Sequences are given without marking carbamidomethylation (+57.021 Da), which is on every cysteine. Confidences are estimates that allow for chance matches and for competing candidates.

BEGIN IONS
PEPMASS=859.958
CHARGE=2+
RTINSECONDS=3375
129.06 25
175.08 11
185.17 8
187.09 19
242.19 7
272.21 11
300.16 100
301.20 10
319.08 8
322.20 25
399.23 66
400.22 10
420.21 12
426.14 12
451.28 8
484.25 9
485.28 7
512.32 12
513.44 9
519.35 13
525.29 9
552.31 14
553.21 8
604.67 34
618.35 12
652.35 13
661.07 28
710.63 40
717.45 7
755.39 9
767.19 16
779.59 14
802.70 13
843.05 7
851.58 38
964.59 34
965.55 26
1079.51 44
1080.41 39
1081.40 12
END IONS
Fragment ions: 300.16: b3, 399.23: b4, 1079.51: y9, 710.63: y12 2+, 604.67: y10 2+, 964.59: y8, 661.07: y11 2+, 965.55: y8 iso1, 322.20: y2, 187.09: b2, 767.19: y13 2+, 552.31: y4, 779.59: y6, 802.70: y14 2+, 512.32: b5, 175.08: y1, 272.21: a3, 400.22: b4 iso1, 755.39: b7, 484.25: a5, 451.28: y3
Rank 1: DAIVLKDGQQVTEFR
Confidence: confident
Molecular formula: C75H123N21O25
Calculated monoisotopic mass: 1717.8999 Da
Matched intensity: 68%
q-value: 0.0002
Neutral mass: 1717.901 Da
Order not fixed by the main ion series: G8-Q9, Q10-V11

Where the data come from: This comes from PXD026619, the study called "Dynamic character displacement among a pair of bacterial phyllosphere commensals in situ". Species listed for the study: Rhizobium sp. Leaf68 and Sphingomonas sp. Leaf257. Digestion of the proteins employed trypsin. Acquired on Orbitrap Fusion with HCD. Expect fragment mass errors of up to 0.5 m/z.